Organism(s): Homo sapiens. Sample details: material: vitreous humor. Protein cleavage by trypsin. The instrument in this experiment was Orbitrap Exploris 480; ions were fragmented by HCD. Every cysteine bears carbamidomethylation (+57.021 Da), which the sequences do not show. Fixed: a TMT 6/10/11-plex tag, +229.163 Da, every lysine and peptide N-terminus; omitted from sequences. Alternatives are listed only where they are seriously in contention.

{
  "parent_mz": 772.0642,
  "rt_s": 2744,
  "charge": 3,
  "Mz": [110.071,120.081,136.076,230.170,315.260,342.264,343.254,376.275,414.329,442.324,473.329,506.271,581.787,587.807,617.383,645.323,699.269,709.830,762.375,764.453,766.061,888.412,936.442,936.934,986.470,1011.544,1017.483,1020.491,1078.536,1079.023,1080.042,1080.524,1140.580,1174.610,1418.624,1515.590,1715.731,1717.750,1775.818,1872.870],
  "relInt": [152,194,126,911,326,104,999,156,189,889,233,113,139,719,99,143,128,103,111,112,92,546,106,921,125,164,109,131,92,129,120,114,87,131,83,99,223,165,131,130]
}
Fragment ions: no assignments
Candidate: unassigned
Observed mass: 2313.171 Da